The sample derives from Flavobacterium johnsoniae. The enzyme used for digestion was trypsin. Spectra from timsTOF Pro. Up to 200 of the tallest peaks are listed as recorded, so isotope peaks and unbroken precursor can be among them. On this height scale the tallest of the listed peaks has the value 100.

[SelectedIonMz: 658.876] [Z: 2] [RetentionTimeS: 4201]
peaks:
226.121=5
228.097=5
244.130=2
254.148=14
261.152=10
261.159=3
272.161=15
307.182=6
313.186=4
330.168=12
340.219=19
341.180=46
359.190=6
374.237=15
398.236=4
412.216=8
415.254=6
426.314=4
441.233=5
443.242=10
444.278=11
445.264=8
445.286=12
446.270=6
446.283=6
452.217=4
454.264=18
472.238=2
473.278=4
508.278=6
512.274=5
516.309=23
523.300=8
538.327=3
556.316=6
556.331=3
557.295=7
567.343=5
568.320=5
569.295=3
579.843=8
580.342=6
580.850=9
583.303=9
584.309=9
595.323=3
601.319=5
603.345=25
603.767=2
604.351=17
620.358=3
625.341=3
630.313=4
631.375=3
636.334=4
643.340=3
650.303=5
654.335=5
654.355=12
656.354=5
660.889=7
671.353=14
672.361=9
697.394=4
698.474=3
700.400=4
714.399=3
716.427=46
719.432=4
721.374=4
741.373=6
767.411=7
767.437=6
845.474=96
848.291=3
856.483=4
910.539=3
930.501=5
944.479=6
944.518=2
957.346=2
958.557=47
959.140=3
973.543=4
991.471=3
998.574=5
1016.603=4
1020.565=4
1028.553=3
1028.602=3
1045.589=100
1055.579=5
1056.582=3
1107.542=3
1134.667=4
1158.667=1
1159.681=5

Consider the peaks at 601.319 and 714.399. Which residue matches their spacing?
A difference of 113.080 is observed; it matches leucine or isoleucine (L/I), residue mass 113.084.

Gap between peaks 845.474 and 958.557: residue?
Observed 113.083, residue mass 113.084, matched to leucine or isoleucine (L/I).

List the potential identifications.
1. SAISLELSAALNK 99%

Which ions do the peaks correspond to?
[(244.130, "y2-NH3"), (254.148, "b3-H2O"), (261.159, "y2"), (272.161, "b3"), (330.168, "int(SLE)"), (341.180, "b4-H2O"), (359.190, "b4"), (374.237, "y3"), (454.264, "b5-H2O"), (516.309, "y5"), (523.300, "y10²⁺"), (579.843, "y11²⁺"), (580.342, "y11²⁺ isotope"), (583.303, "b6-H2O"), (601.319, "b6"), (603.345, "y6"), (604.351, "y6 isotope"), (714.399, "b7"), (716.427, "y7"), (845.474, "y8"), (958.557, "y9"), (1028.553, "y10-NH3"), (1045.589, "y10"), (1158.667, "y11")]